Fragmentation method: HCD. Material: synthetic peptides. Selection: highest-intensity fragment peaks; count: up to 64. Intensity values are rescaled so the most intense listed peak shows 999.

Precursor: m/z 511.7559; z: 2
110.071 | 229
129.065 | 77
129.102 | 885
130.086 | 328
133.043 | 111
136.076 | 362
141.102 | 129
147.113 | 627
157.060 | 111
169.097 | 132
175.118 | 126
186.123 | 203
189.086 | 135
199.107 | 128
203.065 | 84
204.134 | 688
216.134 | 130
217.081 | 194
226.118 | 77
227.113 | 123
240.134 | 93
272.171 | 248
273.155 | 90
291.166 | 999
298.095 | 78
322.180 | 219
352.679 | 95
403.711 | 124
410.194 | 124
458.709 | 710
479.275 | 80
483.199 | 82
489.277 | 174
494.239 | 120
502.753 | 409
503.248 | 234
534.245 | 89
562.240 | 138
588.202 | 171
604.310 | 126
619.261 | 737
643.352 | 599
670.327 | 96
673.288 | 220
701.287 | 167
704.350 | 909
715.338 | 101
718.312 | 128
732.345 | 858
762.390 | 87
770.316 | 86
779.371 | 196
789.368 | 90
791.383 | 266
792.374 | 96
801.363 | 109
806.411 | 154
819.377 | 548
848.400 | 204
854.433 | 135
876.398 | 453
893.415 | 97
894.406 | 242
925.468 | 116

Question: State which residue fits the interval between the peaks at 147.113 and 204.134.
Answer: The difference is 57.021, which corresponds to glycine (G), residue mass 57.021.

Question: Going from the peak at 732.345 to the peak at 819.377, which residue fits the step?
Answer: The distance between the peaks is 87.032, which fits the residue mass of serine (S), 87.032.

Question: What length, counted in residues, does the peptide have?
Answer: Number of residues: 10.

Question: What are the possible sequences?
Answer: {"SRSC[Carbamidomethyl]AGISGK": 0.99}

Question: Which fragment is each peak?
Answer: 147.113 -> y1, 204.134 -> y2, 291.166 -> y3, 779.371 -> y8, 562.240 -> b5, 619.261 -> b6, 732.345 -> b7, 819.377 -> b8, 410.194 -> b8^2, 876.398 -> b9, 129.102 -> y1-18, 130.086 -> y1-17, 186.123 -> y2-18, 273.155 -> y3-18, 227.113 -> b2-17, 801.363 -> b8-18, 534.245 -> a5, 704.350 -> a7, 791.383 -> a8, 848.400 -> a9, 502.753 -> precursor-18^2, 129.065 -> int(AG), 133.043 -> imm. C(cam)